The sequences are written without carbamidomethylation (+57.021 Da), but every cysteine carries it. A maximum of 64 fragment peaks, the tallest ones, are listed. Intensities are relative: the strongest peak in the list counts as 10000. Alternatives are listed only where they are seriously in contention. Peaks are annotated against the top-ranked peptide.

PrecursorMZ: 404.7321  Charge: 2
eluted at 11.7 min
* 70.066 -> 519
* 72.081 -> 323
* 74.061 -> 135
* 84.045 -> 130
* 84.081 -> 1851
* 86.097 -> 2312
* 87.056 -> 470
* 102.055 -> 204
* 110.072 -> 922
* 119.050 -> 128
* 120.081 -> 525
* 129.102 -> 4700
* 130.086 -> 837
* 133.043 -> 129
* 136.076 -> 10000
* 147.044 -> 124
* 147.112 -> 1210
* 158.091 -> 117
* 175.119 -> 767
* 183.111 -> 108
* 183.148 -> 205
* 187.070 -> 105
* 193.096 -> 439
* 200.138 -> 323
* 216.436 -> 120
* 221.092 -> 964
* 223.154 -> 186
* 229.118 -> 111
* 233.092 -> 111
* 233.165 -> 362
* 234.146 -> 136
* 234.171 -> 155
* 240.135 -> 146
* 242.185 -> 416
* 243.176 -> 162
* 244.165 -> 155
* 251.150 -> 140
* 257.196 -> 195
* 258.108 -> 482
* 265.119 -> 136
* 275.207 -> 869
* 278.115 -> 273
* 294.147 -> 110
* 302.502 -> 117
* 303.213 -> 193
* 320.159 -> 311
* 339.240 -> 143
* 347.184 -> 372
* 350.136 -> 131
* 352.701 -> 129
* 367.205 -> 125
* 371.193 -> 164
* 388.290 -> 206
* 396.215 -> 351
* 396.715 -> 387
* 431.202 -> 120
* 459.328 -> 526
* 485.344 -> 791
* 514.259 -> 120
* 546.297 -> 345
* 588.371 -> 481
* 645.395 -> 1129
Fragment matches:
147.112,y1 +K
275.207,y2 +K
388.290,y3 +L
459.328,y4 +A
588.371,y5 +E
645.395,y6 +G
221.092,b2 +YG
350.136,b3 +E
129.102,y1-H2O
130.086,y1-NH3
257.196,y2-H2O
193.096,a2
396.215,precursor-NH3++
187.070,int. GE
242.185,int. LK
258.108,int. GEA
371.193,int. GEAL
84.045,imm. E-H2O
84.081,imm. K-NH3
86.097,imm. L/I
102.055,imm. E
136.076,imm. Y
Candidates, best first:
* YGEALKK [near certain, 99%]
Modified residues: none
Formula: C37H61N9O11
Monoisotopic mass: 807.4491 Da
Precursor mass error: +0.7 ppm
Cleavages seen: 6 of 6
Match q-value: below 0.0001
From protein: N-alpha-acetyltransferase 15, NatA auxiliary subunit (A0A7M7Q6R8)
Protein positions: 500-506
Taxon: Nasonia vitripennis
Precursor neutral mass: 807.450 Da
Stretches of unproven order: none

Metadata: The specimen is from Nasonia vitripennis. Digested with trypsin. Instrument used: Q Exactive HF.